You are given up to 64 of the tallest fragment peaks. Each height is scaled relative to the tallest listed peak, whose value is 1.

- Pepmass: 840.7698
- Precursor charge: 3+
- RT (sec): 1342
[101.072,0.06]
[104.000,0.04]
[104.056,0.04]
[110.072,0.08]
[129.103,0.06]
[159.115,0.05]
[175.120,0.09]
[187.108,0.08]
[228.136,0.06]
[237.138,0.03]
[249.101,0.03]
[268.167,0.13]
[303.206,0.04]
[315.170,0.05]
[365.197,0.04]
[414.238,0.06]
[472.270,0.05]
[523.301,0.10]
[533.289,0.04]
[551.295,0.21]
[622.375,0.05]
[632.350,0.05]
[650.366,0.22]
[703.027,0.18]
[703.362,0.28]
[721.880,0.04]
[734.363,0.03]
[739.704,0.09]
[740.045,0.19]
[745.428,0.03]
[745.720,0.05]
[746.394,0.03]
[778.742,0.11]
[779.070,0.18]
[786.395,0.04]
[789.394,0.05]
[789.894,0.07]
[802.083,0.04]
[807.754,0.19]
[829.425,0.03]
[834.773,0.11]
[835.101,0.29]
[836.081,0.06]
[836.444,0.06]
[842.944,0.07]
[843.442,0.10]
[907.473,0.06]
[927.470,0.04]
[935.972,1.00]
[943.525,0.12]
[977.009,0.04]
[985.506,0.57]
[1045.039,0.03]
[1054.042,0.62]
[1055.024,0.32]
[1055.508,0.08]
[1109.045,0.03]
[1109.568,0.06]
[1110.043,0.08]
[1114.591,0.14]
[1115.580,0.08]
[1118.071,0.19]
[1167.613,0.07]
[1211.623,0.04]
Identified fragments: Imm-Q 101.07 | Imm-H 110.07 | a2 159.12 | y1 175.12 | b2 187.11 | int(VQ) 228.14 | int(HV) 237.14 | b3-H2O 268.17 | int(SVQ) 315.17 | int(VQH) 365.20 | b4 414.24 | y8++ 472.27 | a5 523.30 | b5-H2O 533.29 | b5 551.30 | a6 622.38 | b6-H2O 632.35 | b6 650.37 | y13++ 721.88 | y6 745.43 | y20+++ 745.72 | y21+++ 778.74 | y21+++ 13C 779.07 | y14++ 786.40 | b15++ 789.39 | b15++ 13C 789.89 | y22+++ 807.75 | precursor-H2O+++ 834.77 | precursor-NH3+++ 835.10 | b8 836.44 | y15++ 842.94 | y15++ 13C 843.44 | y16++ 907.47 | y17-NH3++ 927.47 | y17++ 935.97 | y8 943.53 | y18-NH3++ 977.01 | y18++ 985.51 | y19-H2O++ 1045.04 | y19++ 1054.04 | y20-H2O++ 1109.05 | y20-NH3++ 1109.57 | y10 1114.59 | y20++ 1118.07 | y21++ 1167.61 | y11-H2O 1211.62
Peptide: VSVQHVGEIERGDGNPTLQSLER (confidence 0.99)
Monoisotopic mass: 2519.2728 Da
Mass error: +5.8 ppm
Matched intensity: 78%
Cleavages seen: 14 of 22
Protein: XRE family transcriptional regulator (C3Y92_15800, A0A4P6HPJ7)
Precursor neutral mass: 2519.288 Da
Order not shown by the fragments: R11-D13, G14-N15, P16-T17, L18-E22

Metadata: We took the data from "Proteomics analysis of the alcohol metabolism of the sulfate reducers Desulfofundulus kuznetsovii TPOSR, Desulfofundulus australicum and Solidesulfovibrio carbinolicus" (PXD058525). Experimental condition: material: cells; genotype: wild type; treatment: electron donor: ethanol; dose: 20 mM; medium: sulfate basal medium with cobalt and vitamin B12; time: mid-exponential phase. For digestion, trypsin was used. Acquisition details: instrument Orbitrap Exploris 480, fragmentation HCD.